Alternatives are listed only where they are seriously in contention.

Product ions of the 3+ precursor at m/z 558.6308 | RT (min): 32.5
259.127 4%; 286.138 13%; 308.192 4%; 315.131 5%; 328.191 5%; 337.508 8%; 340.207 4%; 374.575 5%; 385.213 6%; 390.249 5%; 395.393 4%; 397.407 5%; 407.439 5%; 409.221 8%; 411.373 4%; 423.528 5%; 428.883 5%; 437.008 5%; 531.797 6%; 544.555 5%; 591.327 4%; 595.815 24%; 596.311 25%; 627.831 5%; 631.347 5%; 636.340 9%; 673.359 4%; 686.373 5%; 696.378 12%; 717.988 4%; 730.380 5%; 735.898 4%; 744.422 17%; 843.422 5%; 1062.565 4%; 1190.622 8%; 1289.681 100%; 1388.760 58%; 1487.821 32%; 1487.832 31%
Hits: {"ADVVVENFRPGTLEK": "90%"}
Formula: C74H120N20O24; Error: -4.7 ppm; Bond coverage: 4 of 14; From protein: CoA-transferase family III protein (CCNA_03677, A0A0H3CE04); Residues: 95-109; Stretches of unproven order: A1-D2, E6-K15
Peak labels: 1190.622 = y10, 595.815 = y10^2+, 1289.681 = y11, 1388.760 = y12, 1487.821 = y13, 744.422 = y13^2+, 286.138 = b3, 385.213 = b4, 259.127 = y2-17, 636.340 = y11-18^2+, 686.373 = y12-17^2+, 735.898 = y13-17^2+, 328.191 = int(VVE), 596.311 = y10^2+ isotope

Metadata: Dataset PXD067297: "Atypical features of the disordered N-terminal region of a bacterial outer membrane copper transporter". The sample comes from Caulobacter vibrioides NA1000. Experimental condition: strain: NA1000; medium: PYE. Proteins were digested with trypsin. The data come from timsTOF Pro.